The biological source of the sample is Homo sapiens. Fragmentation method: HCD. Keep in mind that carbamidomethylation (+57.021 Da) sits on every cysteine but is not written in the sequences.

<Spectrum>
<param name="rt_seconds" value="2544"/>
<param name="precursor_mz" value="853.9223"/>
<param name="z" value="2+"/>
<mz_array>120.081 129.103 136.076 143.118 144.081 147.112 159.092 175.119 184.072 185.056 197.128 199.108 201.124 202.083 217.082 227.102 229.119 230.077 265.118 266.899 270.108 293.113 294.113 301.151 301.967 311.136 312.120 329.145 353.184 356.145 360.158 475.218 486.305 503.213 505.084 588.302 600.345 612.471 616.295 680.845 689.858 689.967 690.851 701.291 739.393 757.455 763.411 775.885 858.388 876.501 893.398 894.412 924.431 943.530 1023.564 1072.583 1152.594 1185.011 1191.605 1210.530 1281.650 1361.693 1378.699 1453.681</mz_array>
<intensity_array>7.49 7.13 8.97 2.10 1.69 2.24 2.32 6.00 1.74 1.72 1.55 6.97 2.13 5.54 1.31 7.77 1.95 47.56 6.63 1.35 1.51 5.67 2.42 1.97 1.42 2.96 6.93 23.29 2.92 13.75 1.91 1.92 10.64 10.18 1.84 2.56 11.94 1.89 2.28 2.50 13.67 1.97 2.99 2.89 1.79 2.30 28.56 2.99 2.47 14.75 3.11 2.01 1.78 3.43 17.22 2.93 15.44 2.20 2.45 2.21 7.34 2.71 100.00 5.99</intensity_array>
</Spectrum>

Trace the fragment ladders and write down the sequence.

Precursor m/z = 853.9223, charge = 2+, neutral mass = 1705.830 Da.

y ions read from the C-terminal end; the starting point is water plus a proton (19.018):
y1 175.119: +156.101 = R
y(n) 486.305: +311.186 = a stretch of undetermined residues
y(n) 600.345: +114.040 = N
y(n) 763.411: +163.066 = Y
y(n) 876.501: +113.090 = L/I
y(n) 1023.564: +147.063 = F
y(n) 1152.594: +129.030 = E
y(n) 1281.650: +129.056 = E
y(n) 1378.699: +97.049 = P
Delta (MH+ - last y): 328.14 = a stretch of undetermined residues

Starting from a proton (1.007), the b series reads from the N-terminus:
b2 230.077: +229.070 = a gap, perhaps D + N
b3 329.145: +99.068 = V

That gives <gap 229.070>VPEEFLYN<gap 311.186>R; these steps do not settle the rest. L = Leu or Ile.

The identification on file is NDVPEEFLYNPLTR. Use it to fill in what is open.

ND weighs 229.070, for the gap of 229.070.
PLT weighs 311.185, for the gap of 311.186.
Its calculated mass is 1705.831 Da, and the precursor gives 1705.830.

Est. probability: 99%
Ions assigned: 120.08 immonium F, 136.08 immonium Y, 175.12 y1, 197.13 internal-VP, 199.11 internal-PE-CO, 202.08 a2, 227.10 internal-PE, 230.08 b2, 301.15 a3, 311.14 b3-H2O, 312.12 b3-NH3, 329.15 b3, 356.15 internal-PEE, 486.31 y4, 503.21 internal-PEEF, 600.35 y5, 616.30 internal-PEEFL, 680.85 y11-H2O(2+), 689.86 y11(2+), 739.39 y12(2+), 763.41 y6, 876.50 y7, 1023.56 y8, 1152.59 y9, 1281.65 y10, 1361.69 y11-NH3, 1378.70 y11